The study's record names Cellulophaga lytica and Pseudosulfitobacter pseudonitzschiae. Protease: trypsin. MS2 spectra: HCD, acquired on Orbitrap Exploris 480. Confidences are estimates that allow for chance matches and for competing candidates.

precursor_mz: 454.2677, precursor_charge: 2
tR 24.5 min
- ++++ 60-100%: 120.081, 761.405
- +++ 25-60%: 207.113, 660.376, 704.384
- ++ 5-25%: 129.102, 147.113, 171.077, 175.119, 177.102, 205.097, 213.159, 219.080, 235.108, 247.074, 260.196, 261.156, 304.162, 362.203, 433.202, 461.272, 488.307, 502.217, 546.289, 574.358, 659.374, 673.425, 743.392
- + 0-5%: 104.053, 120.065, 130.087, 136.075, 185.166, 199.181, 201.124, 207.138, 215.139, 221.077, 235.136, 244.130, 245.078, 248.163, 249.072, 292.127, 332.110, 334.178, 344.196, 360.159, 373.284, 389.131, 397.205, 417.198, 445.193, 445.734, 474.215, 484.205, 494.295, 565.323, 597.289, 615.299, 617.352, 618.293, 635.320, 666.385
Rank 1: SFVLVTNK - firm, 99%
Mods: none
Calculated mass: 906.5175 Da
Intensity explained: 43%
Cleavages seen: 6 of 7
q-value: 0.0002
From protein: Uncharacterized protein (Celly_0175, F0RGI5)
Protein's organism: Cellulophaga lytica
Assignments: 120.081 [imm. F] | 129.102 [y1-H2O] | 130.087 [y1-NH3] | 147.113 [y1] | 185.166 [int. VL-CO] | 201.124 [int. VT] | 207.113 [a2] | 213.159 [int. VL] | 235.108 [b2] | 244.130 [y2-NH3] | 261.156 [y2] | 334.178 [b3] | 344.196 [y3-H2O] | 362.203 [y3] | 461.272 [y4] | 574.358 [y5] | 673.425 [y6]
Looks chimeric with: FGSEDLIK, charge 2, m/z 454.74; its peaks: 205.097 [b2] | 260.196 [y2] | 292.127 [b3] | 373.284 [y3] | 488.307 [y4] | 617.352 [y5] | 704.384 [y6] | 761.405 [y7]